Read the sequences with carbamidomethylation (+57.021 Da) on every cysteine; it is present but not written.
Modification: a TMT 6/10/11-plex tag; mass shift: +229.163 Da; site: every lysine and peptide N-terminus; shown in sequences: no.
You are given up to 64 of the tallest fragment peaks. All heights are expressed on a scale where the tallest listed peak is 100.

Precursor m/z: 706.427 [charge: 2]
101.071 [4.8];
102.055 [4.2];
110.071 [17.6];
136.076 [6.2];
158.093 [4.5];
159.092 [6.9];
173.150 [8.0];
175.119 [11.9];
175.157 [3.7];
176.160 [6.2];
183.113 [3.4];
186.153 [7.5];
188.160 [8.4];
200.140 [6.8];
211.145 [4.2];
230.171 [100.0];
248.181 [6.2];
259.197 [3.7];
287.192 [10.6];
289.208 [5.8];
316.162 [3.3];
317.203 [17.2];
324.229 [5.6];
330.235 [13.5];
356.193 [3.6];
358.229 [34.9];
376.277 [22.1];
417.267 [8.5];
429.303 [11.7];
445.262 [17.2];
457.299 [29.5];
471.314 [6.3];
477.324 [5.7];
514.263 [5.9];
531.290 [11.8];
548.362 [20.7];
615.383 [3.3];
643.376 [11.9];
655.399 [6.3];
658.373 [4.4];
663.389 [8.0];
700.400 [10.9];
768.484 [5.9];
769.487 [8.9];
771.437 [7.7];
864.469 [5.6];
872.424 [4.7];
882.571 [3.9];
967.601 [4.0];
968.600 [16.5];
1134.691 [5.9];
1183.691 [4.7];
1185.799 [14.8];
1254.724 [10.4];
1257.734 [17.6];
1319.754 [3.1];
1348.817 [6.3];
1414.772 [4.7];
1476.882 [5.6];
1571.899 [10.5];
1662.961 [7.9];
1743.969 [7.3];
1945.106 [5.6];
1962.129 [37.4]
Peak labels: 101.071 is imm Q | 158.093 is y1-NH3 | 175.119 is y1 | 230.171 is intact tag | 289.208 is a1 | 316.162 is y3-NH3 | 317.203 is b1 | 417.267 is a2 | 445.262 is b2 | 514.263 is y5-NH3 | 531.290 is y5 | 655.399 is b4 | 768.484 is b5 | 967.601 is y9
Assignment: SQPLLIPTTGR (prob. 0.90)
PTMs: only the fixed ones; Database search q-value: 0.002; Protein: Growth factor receptor-bound protein 7 (GRB7, Q14451); Protein's organism: Homo sapiens

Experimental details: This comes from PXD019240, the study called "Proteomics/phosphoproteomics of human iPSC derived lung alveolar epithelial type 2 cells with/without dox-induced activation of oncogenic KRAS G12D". The biological source of the sample is Homo sapiens. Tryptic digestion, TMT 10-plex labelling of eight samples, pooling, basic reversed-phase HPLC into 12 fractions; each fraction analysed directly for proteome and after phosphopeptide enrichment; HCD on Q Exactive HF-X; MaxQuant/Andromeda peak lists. The sample: strain: iPSC line with NKX2-1 GFP and SFTPC tdTomato reporters; material: iPSC-derived alveolar epithelial type 2 cells; genotype: doxycycline-inducible KRAS G12D in AAVS1; extract: whole proteome; tmt mix: doxycycline vs vehicle. The peptides come from proteins digested with trypsin. The spectra were recorded on Q Exactive HF-X. Fragment peaks have been charge-reduced to 1+ wherever their charge could be determined.